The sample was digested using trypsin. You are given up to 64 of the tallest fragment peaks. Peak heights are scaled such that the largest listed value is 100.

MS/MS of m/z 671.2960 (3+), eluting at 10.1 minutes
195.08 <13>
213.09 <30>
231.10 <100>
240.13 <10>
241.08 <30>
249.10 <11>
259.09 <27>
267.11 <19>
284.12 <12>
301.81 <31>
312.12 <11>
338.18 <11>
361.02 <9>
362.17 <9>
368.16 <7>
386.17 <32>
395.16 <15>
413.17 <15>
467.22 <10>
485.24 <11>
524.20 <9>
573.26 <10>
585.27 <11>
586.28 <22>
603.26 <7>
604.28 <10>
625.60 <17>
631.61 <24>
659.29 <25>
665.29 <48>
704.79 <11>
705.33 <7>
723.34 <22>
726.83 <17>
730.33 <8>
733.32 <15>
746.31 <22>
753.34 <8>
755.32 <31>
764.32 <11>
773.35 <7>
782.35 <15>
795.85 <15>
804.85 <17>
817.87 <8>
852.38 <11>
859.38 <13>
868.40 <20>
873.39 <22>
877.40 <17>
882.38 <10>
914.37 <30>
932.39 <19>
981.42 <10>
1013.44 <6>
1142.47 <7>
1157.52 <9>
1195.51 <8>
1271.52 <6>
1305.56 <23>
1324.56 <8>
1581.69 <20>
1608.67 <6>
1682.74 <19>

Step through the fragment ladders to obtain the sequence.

The precursor is at m/z 671.2960, its charge is 3+, and its neutral mass is 2010.866 Da.

y ladder (C-terminus first), start = water + proton (19.018):
y2 249.10: +230.08 = a gap that could be E + T
y3 386.17: +137.07 = H
y4 485.24: +99.07 = V
y5 586.28: +101.04 = T
y6 723.34: +137.06 = H
y7 852.38: +129.04 = E
y8 981.42: +129.04 = E
y10 1195.51: +214.09 = a gap that could be D + V
y11 1324.56: +129.05 = E
y13 1581.69: +257.13 = a gap that could be A + W, or E + K, or R + T
y14 1682.74: +101.05 = T
MH+ - last y ion: 329.13 = a gap that this step does not resolve

Reading from the N-terminal end, the b series starts at a proton (1.007):
b2 259.09: +258.08 = a gap consistent with E + E
b? 932.39: +673.30 = a gap that this step does not resolve

Given the precursor mass, the b ion at 259.09 and the y ion at 1682.74 break bonds that are 71.05 apart: A
Given the precursor mass, the b ion at 932.39 and the y ion at 1195.51 break bonds that are 115.02 apart: D
Given the precursor mass, the b ion at 932.39 and the y ion at 981.42 break bonds that are 99.07 apart: V

So far the sequence reads <gap 258.08>AT<gap 257.13>EDVEEHTVH<gap 230.08>, with masses in place of the unread parts.

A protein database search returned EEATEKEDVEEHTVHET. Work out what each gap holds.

- EE: calculated 258.085, observed 258.08
- EK: calculated 257.138, observed 257.13
- ET: calculated 230.090, observed 230.08
Whole peptide: calculated 2010.865 Da, measured 2010.866.

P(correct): 99%
Annotated peaks: {"231.10": "a2", "241.08": "b2-H2O", "249.10": "y2", "259.09": "b2", "267.11": "internal-EH", "312.12": "b3-H2O", "338.18": "internal-HTV", "362.17": "y6++", "368.16": "y3-H2O", "386.17": "y3", "413.17": "b4-H2O", "467.22": "y4-H2O", "485.24": "y4", "585.27": "y15+++", "586.28": "y5", "665.29": "p-H2O+++", "704.79": "b12-H2O++", "705.33": "y6-H2O", "723.34": "y6", "726.83": "y12++", "755.32": "b13-H2O++", "764.32": "b13++", "782.35": "y13-H2O++", "804.85": "b14-H2O++", "852.38": "y7", "868.40": "y15-H2O++", "873.39": "b15-H2O++", "877.40": "y15++", "882.38": "b15++", "914.37": "b8-H2O", "932.39": "b8", "981.42": "y8", "1013.44": "b9-H2O", "1142.47": "b10-H2O", "1195.51": "y10", "1271.52": "b11-H2O", "1324.56": "y11", "1581.69": "y13", "1608.67": "b14-H2O", "1682.74": "y14"}